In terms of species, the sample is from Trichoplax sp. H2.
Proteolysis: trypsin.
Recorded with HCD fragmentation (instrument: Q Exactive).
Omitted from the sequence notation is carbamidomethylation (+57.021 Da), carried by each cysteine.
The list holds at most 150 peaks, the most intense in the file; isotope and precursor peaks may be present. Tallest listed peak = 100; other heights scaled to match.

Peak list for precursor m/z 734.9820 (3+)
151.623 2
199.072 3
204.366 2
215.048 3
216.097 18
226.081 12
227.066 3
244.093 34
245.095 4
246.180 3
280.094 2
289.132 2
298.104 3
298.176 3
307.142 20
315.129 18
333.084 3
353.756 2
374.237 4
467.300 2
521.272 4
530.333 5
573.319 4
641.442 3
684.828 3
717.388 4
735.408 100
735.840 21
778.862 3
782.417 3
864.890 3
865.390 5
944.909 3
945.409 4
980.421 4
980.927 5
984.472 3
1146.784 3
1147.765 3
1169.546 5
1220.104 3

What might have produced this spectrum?
NEACGDSTAQGQDSHDGVGAVK
Confidence: secure

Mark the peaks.
244.093 is b2, 216.097 is a2, 315.129 is b3, 226.081 is b2-H2O, 1169.546 is y12, 530.333 is y6, 980.927 is y20++ M+1, 865.390 is y18++ M+1, 980.421 is y20++, 374.237 is y4, 945.409 is y19++ M+1, 245.095 is b2 M+1, 246.180 is y2, 227.066 is b2-NH3, 782.417 is y8, 778.862 is y16++, 864.890 is y18++, 333.084 is internal-CGD, 944.909 is y19++, 298.104 is b3-NH3, 984.472 is y10, 684.828 is y14++